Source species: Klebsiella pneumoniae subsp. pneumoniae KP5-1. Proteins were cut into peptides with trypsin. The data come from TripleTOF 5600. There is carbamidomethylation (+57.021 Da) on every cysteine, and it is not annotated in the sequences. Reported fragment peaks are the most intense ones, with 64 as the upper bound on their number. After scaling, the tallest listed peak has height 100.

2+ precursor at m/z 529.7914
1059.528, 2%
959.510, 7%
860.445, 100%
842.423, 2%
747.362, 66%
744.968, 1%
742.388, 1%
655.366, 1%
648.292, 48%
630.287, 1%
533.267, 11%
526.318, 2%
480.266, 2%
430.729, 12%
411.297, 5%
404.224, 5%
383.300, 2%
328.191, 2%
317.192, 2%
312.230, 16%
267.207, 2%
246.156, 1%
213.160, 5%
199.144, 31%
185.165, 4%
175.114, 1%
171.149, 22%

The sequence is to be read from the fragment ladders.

Precursor m/z = 529.7914, charge = 2+, neutral mass = 1057.568 Da.

y ions, from the C-terminus, starting at water plus a proton (19.018):
y1 175.114: +156.096 = R
y2 246.156: +71.042 = A
y3 317.192: +71.036 = A
y4 404.224: +87.032 = S
y5 533.267: +129.043 = E
y6 648.292: +115.025 = D
y7 747.362: +99.070 = V
y8 860.445: +113.083 = L/I
y9 959.510: +99.065 = V
Delta mass, final y ion to intact peptide (MH+): 99.07 = V

b ions: N-terminus first, starting mass one proton (1.007):
b2 199.144: +198.137 = maybe V + V
b3 312.230: +113.086 = L/I
b4 411.297: +99.067 = V
b5 526.318: +115.021 = D
b6 655.366: +129.048 = E
b7 742.388: +87.022 = S
Last b -> MH+ - H2O (whole peptide): 298.18 = residues left unassigned

The peptide assignment is VVIVDESAAR, for which the calculated mass is 1057.577 Da. The masses do not tell L from I, so that choice is not read from the ladders.

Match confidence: confident
Fragment annotation:
175.114  y1
246.156  y2
317.192  y3
404.224  y4
533.267  y5
648.292  y6
747.362  y7
860.445  y8
430.729  y8^2
959.510  y9
480.266  y9^2
199.144  b2
312.230  b3
411.297  b4
526.318  b5
655.366  b6
742.388  b7
630.287  y6-18
842.423  y8-18
171.149  a2
383.300  a4
185.165  int(VI-28)
213.160  int(VI)
328.191  int(IVD)